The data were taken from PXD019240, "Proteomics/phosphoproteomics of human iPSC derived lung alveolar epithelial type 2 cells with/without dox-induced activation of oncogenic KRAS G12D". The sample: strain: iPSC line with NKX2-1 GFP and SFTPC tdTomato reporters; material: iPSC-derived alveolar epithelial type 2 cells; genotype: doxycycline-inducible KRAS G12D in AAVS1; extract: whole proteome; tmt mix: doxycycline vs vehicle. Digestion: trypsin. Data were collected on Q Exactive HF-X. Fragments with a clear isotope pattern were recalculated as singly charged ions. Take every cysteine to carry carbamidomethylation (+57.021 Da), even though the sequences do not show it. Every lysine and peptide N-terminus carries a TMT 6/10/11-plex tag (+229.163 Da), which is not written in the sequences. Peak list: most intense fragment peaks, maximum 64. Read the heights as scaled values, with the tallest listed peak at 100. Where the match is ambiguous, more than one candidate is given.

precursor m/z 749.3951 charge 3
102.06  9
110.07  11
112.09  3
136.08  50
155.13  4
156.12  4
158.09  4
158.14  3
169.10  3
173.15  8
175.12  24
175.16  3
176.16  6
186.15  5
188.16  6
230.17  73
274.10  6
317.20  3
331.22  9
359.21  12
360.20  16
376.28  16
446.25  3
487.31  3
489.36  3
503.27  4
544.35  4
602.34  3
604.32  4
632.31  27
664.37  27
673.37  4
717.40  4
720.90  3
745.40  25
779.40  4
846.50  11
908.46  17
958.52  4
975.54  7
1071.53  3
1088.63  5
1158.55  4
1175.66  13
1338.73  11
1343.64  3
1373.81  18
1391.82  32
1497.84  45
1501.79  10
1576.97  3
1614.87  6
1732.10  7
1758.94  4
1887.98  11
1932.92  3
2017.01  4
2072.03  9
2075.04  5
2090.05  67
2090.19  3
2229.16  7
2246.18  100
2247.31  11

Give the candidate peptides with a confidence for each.
ESGELYYSIEKEGQR
Certainty: 0.99
Next best: none close

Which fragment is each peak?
{"immonium E": 102.06, "immonium R-NH3": 112.09, "immonium Y": 136.08, "y1-NH3": 158.09, "y1": 175.12, "cleaved tag": 230.17, "internal SGE": 274.10, "a1": 331.22, "b1": 359.21, "y3": 360.20, "b2": 446.25, "b3": 503.27, "a4": 604.32, "b4": 632.31, "internal EKEG": 673.37, "a5": 717.40, "b5": 745.40, "y5": 846.50, "b6": 908.46, "y6-NH3": 958.52, "y6": 975.54, "b7": 1071.53, "y7": 1088.63, "b8": 1158.55, "y8": 1175.66, "y9": 1338.73, "y10": 1501.79, "y11": 1614.87, "y14": 1887.98, "precursor": 2246.18}

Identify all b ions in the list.
b1, b2, b3, b4, b5, b6, b7 and b8.

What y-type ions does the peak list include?
y1, y3, y5, y6, y7, y8, y9, y10, y11 and y14.

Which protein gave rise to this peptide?
TP53-binding protein 1 (TP53BP1, Q12888), residues 1564 to 1578.